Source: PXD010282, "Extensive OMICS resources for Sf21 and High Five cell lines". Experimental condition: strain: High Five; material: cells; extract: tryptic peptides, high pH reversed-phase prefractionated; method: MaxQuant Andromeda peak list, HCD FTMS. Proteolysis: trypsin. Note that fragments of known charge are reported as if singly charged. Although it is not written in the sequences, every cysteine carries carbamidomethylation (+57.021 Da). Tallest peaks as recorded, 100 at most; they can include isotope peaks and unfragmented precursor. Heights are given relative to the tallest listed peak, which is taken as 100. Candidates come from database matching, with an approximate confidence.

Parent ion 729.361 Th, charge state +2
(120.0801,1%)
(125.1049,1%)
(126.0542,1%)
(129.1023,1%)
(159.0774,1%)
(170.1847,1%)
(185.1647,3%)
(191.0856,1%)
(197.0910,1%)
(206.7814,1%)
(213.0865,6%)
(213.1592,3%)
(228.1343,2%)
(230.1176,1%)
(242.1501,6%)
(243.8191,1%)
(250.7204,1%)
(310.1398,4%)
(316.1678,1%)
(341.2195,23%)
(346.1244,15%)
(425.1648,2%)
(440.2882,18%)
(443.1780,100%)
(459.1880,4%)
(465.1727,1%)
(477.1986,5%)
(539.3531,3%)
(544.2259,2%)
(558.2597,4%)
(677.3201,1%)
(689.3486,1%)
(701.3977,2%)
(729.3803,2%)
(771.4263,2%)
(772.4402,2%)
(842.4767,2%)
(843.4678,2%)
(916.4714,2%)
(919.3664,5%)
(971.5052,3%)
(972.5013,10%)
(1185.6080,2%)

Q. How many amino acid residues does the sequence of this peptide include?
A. 13 residues in total.

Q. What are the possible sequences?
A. VLQVVPDYTPPDD - firm

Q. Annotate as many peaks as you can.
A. a2+ at 185.1647; internal-PD at 213.0865; b2+ at 213.1592; internal-QV at 228.1343; internal-LQ at 242.1501; internal-PPD at 310.1398; b3+ at 341.2195; y3+ at 346.1244; y4-H2O+ at 425.1648; b4+ at 440.2882; y4+ at 443.1780; internal-PDYT at 477.1986; b5+ at 539.3531; y5+ at 544.2259; y8+ at 919.3664

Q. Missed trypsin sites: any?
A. There are none.

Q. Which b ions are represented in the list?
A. b2, b3, b4 and b5.

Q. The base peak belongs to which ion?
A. The signal at m/z 443.1780 corresponds to y4+, namely the last 4 residues (PPDD), charge 1+.